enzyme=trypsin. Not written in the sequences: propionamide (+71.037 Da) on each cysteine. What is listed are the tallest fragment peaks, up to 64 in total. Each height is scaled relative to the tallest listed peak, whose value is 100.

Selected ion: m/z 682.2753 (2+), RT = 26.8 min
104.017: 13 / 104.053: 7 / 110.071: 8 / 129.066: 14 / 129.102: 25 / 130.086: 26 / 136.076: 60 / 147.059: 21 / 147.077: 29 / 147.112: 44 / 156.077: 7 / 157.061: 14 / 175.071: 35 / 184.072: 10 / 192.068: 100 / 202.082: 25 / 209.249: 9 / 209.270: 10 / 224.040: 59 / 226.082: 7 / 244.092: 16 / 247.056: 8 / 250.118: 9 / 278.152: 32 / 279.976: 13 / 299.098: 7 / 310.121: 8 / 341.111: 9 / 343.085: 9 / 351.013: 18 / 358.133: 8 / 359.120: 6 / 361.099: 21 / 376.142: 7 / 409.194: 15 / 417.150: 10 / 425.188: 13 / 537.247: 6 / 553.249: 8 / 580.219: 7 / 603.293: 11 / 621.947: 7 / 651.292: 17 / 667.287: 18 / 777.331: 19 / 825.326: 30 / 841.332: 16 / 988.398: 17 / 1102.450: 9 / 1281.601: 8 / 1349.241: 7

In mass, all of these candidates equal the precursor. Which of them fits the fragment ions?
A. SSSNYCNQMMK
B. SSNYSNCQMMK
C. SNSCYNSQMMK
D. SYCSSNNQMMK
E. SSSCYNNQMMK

A. Per candidate, the matched b and y ions number 10 for A, 6 for B, 5 for C, 5 for D and 7 for E.

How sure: 99%
Annotated peaks:
- immonium M, 104.053
- y1-H2O, 129.102
- y1-NH3, 130.086
- immonium Y, 136.076
- a2, 147.077
- y1, 147.112
- b2-H2O, 157.061
- b2, 175.071
- int. SN-H2O, 184.072
- int. SN, 202.082
- b3-H2O, 244.092
- y2, 278.152
- b4-H2O, 358.133
- b4-NH3, 359.120
- b4, 376.142
- y3, 409.194
- y4, 537.247
- int. YCNQ, 580.219
- y5, 651.292
- y6, 825.326
- y7, 988.398
- y8, 1102.450